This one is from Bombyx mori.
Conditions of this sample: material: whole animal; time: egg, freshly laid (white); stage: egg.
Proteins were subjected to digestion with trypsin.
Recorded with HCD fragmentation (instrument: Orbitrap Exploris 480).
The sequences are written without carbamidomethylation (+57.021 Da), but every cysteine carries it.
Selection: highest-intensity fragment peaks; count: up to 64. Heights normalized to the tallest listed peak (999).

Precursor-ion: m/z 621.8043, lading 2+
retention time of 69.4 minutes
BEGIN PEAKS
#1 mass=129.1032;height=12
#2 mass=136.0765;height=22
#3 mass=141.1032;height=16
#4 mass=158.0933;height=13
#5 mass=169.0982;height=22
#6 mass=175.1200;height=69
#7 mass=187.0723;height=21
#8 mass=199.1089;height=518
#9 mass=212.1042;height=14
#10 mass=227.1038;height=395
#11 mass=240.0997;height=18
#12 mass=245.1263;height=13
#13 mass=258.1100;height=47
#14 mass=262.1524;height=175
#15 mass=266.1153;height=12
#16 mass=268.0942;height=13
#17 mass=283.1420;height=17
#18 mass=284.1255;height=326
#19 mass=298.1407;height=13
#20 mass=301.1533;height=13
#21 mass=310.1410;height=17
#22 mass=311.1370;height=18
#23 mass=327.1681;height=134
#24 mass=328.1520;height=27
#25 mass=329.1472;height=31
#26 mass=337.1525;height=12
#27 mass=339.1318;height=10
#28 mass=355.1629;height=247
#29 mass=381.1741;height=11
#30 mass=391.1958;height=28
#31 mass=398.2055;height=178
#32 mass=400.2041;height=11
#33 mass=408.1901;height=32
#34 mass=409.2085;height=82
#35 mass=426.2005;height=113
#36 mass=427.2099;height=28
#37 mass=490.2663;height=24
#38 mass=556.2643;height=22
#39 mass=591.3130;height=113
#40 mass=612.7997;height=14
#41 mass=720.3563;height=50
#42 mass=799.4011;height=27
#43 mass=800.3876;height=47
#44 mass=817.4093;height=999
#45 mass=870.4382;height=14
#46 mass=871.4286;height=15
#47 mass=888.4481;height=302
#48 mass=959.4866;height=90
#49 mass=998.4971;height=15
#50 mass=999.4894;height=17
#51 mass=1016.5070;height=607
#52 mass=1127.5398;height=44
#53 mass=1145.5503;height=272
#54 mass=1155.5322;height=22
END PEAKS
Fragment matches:
ion	m/z
int. AP-CO	141.1032
y_1-NH3	158.0933
int. AP	169.0982
y_1	175.1200
int. EG	187.0723
a_2	199.1089
b_2	227.1038
int. EGA-H2O	240.0997
y_2-NH3	245.1263
int. EGA	258.1100
y_2	262.1524
b_3-H2O	266.1153
b_3	284.1255
int. APE	298.1407
int. PET-H2O	310.1410
a_4	327.1681
int. PET	328.1520
int. EGAA	329.1472
b_4-H2O	337.1525
b_4	355.1629
y_3	391.1958
a_5	398.2055
y_7-H2O++	400.2041
b_5-H2O	408.1901
y_7++	409.2085
b_5	426.2005
y_4	490.2663
int. PETVE	556.2643
y_5	591.3130
p-H2O++	612.7997
y_6	720.3563
y_7-H2O	799.4011
y_7-NH3	800.3876
y_7	817.4093
y_8-H2O	870.4382
y_8-NH3	871.4286
y_8	888.4481
y_9	959.4866
y_10-H2O	998.4971
y_10-NH3	999.4894
y_10	1016.5070
y_11-H2O	1127.5398
y_11	1145.5503
Possible identities:
1) PEGAAPETVESR [confident]
Precursor mass error: +4.2 ppm
Bond coverage: 11 of 11
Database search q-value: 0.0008
Peptide ends: one end was not made by the enzyme